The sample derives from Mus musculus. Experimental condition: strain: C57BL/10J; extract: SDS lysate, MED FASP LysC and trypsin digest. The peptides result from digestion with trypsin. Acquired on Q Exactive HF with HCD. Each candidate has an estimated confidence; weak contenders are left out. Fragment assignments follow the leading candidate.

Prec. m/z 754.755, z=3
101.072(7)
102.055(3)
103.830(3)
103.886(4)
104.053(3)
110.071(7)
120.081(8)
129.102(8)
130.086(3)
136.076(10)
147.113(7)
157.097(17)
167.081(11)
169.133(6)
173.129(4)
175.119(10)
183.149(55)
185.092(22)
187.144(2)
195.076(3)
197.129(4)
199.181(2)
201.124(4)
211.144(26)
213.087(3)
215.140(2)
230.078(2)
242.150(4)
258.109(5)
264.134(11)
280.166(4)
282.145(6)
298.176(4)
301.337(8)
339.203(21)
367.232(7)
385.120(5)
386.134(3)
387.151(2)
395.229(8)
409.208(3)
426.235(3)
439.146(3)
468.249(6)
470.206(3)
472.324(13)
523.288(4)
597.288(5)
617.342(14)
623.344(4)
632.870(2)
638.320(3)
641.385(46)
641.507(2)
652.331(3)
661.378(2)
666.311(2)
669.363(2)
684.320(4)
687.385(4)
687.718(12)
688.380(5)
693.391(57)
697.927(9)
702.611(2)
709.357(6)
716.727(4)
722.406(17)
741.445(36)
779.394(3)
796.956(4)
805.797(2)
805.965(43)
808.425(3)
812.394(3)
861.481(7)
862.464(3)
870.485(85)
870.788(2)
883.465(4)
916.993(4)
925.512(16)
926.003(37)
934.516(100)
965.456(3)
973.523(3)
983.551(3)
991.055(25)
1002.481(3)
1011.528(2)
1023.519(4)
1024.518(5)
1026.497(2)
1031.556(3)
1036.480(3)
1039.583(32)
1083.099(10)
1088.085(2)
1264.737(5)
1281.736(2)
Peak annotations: immonium Q = 101.072; immonium E = 102.055; a2 = 157.097; b2-18 = 167.081; int. SI-28 = 173.129; y1 = 175.119; int. PI-28 = 183.149; b2 = 185.092; int. SI = 201.124; int. PI = 211.144; int. IQ = 242.150; int. QE = 258.109; b3-18 = 264.134; int. SPI-18 = 280.166; b3 = 282.145; int. SPI = 298.176; int. PIQ = 339.203; a4 = 367.232; int. QEE = 387.151; b4 = 395.229; int. SPIQ = 426.235; y4 = 472.324; b5 = 523.288; int. PIQEE = 597.288; y12-17^2 = 632.870; y12^2 = 641.385; b6 = 652.331; int. PIQEES = 684.320; y19^3 = 693.391; y13^2 = 697.927; y20^3 = 722.406; y14^2 = 741.445; y15-18^2 = 796.956; y15^2 = 805.965; y16-18^2 = 861.481; y16^2 = 870.485; y17-18^2 = 925.512; y17-17^2 = 926.003; y17^2 = 934.516; y18^2 = 991.055; y19^2 = 1039.583; y20^2 = 1083.099; y12-17 = 1264.737
Peptide candidates:
1) PSPIQEESIPIALSGRDILAR - 99%
Mods: none; Chemical formula: C99H168N28O32; Calculated monoisotopic mass: 2261.2379 Da; Bonds covered: 11 of 20; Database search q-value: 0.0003; Organism: Mus musculus